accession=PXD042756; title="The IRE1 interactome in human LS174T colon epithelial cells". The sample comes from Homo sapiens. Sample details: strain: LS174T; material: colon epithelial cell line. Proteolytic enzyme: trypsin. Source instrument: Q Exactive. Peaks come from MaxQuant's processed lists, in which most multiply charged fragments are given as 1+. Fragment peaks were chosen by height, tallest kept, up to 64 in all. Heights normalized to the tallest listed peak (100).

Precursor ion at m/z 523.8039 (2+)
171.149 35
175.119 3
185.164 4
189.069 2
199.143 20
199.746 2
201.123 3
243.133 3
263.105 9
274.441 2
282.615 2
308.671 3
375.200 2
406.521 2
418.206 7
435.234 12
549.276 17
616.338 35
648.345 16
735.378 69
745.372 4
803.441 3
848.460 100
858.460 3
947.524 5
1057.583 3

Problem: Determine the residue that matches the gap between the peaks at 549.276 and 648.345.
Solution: The match is valine (V): gap 99.069, residue mass 99.068.

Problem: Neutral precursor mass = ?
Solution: 1045.593 Da, from (m/z − 1.00728) × 2.

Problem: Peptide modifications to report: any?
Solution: No modifications to list.

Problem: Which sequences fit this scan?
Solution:
#1 VVISVNPYR (confidence 99%)

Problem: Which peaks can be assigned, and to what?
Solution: {"y1": 175.119, "y3": 435.234, "y4": 549.276, "y5": 648.345, "y6": 735.378, "y7": 848.460, "y8": 947.524, "b2": 199.143, "y3-NH3": 418.206, "a2": 171.149, "int. IS": 201.123}

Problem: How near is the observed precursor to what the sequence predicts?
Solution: The deviation from the calculated m/z of 523.8033 is +1.2 ppm.

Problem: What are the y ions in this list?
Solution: y1, y3, y4, y5, y6, y7 and y8.